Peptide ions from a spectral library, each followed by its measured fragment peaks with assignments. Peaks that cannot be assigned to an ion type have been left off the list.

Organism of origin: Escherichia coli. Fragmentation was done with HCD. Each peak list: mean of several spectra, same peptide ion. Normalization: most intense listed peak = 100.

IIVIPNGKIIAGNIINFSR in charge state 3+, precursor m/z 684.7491
-----
pk 175.119 11 (y1)
pk 183.149 6 (internal-IP-CO)
pk 186.123 7 (internal-GK)
pk 199.180 76 (a2)
pk 211.144 5 (internal-IP)
pk 212.103 15 (internal-PN)
pk 227.175 100 (b2)
pk 269.125 8 (internal-PNG)
pk 326.244 55 (b3)
pk 397.219 21 (internal-PNGK)
pk 409.218 5 (y3)
pk 523.262 18 (y4)
pk 636.346 29 (y5)
pk 701.913 5 (y13++)
pk 749.432 7 (y6)
pk 798.950 13 (y15-NH3++)
pk 807.459 63 (y15++)
pk 863.474 8 (y7)
pk 864.001 12 (y16++)
pk 913.541 6 (y17++)
pk 920.494 37 (y8)
pk 991.531 49 (y9)
pk 1104.616 51 (y10)
pk 1217.700 33 (y11)
pk 1402.819 5 (y13)
pk 1613.915 6 (y15)
-----
Confidence: confident, 99%

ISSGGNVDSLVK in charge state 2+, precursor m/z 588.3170
-----
pk 84.081 4 (imm K-NH3)
pk 86.097 100 (imm L/I)
pk 87.056 3 (imm N)
pk 129.102 10 (y1-H2O)
pk 130.086 5 (y1-NH3)
pk 145.061 2 (internal-SG)
pk 147.076 3 (internal-SS-CO)
pk 147.113 11 (y1)
pk 173.128 23 (a2)
pk 175.071 3 (internal-SS)
pk 183.113 7 (b2-H2O)
pk 201.123 18 (b2)
pk 246.180 3 (y2)
pk 270.144 4 (b3-H2O)
pk 446.297 7 (y4)
pk 479.255 2 (y10-H2O++)
pk 561.327 9 (y5)
pk 660.394 5 (y6)
pk 730.334 2 (b8)
pk 774.436 5 (y7)
pk 831.455 5 (y8)
pk 888.478 9 (y9)
pk 975.510 22 (y10)
pk 1062.541 19 (y11)
-----
Confidence: confident, 99%

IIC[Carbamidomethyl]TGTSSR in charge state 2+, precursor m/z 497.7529
-----
pk 112.087 9 (imm R-NH3)
pk 133.043 24 (imm C(cam))
pk 158.093 16 (y1-NH3)
pk 175.119 78 (y1)
pk 199.180 68 (a2)
pk 227.176 16 (b2)
pk 507.252 33 (y5)
pk 608.299 45 (y6)
pk 750.319 21 (y7-H2O)
pk 768.330 100 (y7)
pk 881.414 14 (y8)
-----
Confidence: confident, 99%

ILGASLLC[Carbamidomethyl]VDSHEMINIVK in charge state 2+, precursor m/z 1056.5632
-----
pk 129.103 36 (y1-H2O)
pk 130.087 24 (y1-NH3)
pk 147.113 41 (y1)
pk 199.181 68 (a2)
pk 216.098 25 (internal-GAS)
pk 227.176 52 (b2)
pk 242.150 22 (internal-LGA)
pk 246.182 56 (y2)
pk 284.197 70 (b3)
pk 327.240 22 (a4)
pk 355.234 22 (b4)
pk 359.264 19 (y3)
pk 424.256 54 (b5-H2O)
pk 473.310 55 (y4)
pk 527.358 39 (a6)
pk 537.339 40 (b6-H2O)
pk 555.353 56 (b6)
pk 586.394 20 (y5)
pk 698.351 19 (b13++)
pk 717.435 27 (y6)
pk 722.854 20 (y12++)
pk 779.392 19 (y13++)
pk 846.476 22 (y7)
pk 943.487 24 (y17++)
pk 983.536 23 (y8)
pk 1070.571 45 (y9)
pk 1185.599 58 (y10)
pk 1284.662 46 (y11)
pk 1444.694 100 (y12)
pk 1557.778 55 (y13)
-----
Confidence: confident, 99%